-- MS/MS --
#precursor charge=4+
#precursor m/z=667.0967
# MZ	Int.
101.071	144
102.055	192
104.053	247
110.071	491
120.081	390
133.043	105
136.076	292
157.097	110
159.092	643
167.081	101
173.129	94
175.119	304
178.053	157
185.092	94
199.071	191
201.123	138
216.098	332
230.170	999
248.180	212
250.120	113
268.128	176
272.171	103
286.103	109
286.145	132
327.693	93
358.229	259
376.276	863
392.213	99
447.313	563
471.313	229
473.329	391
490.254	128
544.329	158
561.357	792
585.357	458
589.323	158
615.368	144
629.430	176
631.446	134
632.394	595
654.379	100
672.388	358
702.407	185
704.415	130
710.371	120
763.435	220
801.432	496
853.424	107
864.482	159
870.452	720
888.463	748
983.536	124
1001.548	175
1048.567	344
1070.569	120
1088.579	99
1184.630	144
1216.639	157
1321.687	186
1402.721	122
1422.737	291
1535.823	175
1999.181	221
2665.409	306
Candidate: [TMT6plex]-QLNSESLSQWTNPSTMANAK[TMT6plex]
How sure: very strong
Modified residues: a TMT 6/10/11-plex tag on the N-terminus and a TMT 6/10/11-plex tag on K20
Elemental formula: C108[13C]8H187N29[15N]2O38S
Monoisotopic mass: 2664.3583 Da
Error: -0.2 ppm
Taxon: Homo sapiens
Observed mass: 2664.358 Da
Peak labels: {"101.071": "imm Q", "102.055": "imm E", "104.053": "imm M", "157.097": "int(PS-CO)", "159.092": "imm W", "167.081": "int(PS-H2O)", "173.129": "int(SL-CO)", "185.092": "int(PS)", "201.123": "int(SL)", "216.098": "int(SQ)", "230.170": "cleaved tag", "358.229": "b1+", "376.276": "y1+", "447.313": "y2+", "471.313": "b2+", "544.329": "y3-NH3+", "561.357": "y3+", "585.357": "b3+", "615.368": "y4-NH3+", "632.394": "y4+", "654.379": "b4-H2O+", "672.388": "b4+", "763.435": "y5+", "801.432": "b5+", "864.482": "y6+", "870.452": "b6-H2O+", "888.463": "b6+", "983.536": "b7-H2O+", "1001.548": "b7+", "1048.567": "y8+", "1070.569": "b8-H2O+", "1088.579": "b8+", "1216.639": "b9+", "1402.721": "b10+"}

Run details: Source species: Homo sapiens. Protease: trypsin. Data were collected on Q Exactive HF-X. Multiply charged fragments may be listed at their singly charged m/z, since the data were charge-deconvoluted.